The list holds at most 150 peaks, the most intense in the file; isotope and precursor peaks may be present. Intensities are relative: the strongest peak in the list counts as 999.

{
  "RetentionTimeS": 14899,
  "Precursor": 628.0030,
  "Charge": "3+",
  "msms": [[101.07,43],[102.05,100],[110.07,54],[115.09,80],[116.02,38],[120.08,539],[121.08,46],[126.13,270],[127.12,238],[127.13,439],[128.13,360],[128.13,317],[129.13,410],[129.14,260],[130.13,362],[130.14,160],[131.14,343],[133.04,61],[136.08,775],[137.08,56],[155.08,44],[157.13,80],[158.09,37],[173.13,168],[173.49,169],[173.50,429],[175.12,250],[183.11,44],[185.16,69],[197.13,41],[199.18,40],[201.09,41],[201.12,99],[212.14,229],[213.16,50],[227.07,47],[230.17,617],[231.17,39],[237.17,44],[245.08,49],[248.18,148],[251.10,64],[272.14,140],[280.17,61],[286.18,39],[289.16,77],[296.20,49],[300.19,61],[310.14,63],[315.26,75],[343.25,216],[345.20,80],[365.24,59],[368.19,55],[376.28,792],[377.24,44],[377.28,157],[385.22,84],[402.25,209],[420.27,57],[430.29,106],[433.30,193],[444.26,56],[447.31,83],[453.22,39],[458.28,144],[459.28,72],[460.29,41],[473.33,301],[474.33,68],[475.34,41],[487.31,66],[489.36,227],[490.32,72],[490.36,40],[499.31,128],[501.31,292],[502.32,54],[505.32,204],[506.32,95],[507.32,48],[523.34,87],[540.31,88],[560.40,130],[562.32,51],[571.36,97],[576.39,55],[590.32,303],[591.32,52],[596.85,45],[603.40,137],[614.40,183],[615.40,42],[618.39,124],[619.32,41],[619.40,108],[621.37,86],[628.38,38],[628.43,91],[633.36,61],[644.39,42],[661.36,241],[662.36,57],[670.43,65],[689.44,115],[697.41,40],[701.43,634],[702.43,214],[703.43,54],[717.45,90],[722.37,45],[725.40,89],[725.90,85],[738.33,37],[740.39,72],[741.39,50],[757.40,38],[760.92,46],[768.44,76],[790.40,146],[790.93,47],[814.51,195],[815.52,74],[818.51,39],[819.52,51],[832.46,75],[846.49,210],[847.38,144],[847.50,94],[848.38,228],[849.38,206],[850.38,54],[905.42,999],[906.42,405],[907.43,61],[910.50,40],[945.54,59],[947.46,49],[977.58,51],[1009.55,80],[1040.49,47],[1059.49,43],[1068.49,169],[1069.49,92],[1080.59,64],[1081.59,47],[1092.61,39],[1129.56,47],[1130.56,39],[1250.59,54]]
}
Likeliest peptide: (+229.16)-LSC(+57.02)AEDYLSLVLNR [0.99]
Modifications: a TMT 6/10/11-plex tag on the N-terminus and carbamidomethylation on C3
Calculated monoisotopic mass: 1880.9869 Da
Error: +0.1 ppm
Share of listed intensity explained: 52%
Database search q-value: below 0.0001
Order not fixed by the main ion series: none
Fragment ions:
102.05	imm(E)
126.13	reporter ion
127.12	reporter ion
127.13	reporter ion
128.13	reporter ion
128.13	reporter ion
129.13	reporter ion
129.14	reporter ion
130.13	reporter ion
130.14	reporter ion
131.14	reporter ion
133.04	imm(C(cam))
136.08	imm(Y)
137.08	imm(Y) isotope
158.09	y1-NH3
175.12	y1
230.17	intact tag
231.17	intact tag isotope
272.14	y2-NH3
289.16	y2
300.19	SLV internal
315.26	a1
343.25	b1
385.22	y3-NH3
402.25	y3
430.29	b2
501.31	y4
502.32	y4 isotope
562.32	a3
590.32	b3
591.32	b3 isotope
614.40	y5
615.40	y5 isotope
633.36	a4
661.36	b4
662.36	b4 isotope
701.43	y6
702.43	y6 isotope
703.43	y6 2nd isotope
790.40	b5
814.51	y7
815.52	y7 isotope
905.42	b6
906.42	b6 isotope
907.43	b6 2nd isotope
977.58	y8
1040.49	a7
1068.49	b7
1069.49	b7 isotope
1092.61	y9
1250.59	b9-H2O

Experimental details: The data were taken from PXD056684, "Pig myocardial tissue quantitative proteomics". The sample was prepared from Sus scrofa domesticus. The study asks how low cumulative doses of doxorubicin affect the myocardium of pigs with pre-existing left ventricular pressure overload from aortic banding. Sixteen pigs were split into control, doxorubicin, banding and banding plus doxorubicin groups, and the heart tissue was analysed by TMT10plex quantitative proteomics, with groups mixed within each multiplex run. Experimental condition: strain: Large White; material: myocardial tissue. Peptides were generated by digestion with trypsin. MS2 spectra: HCD, acquired on Orbitrap Fusion.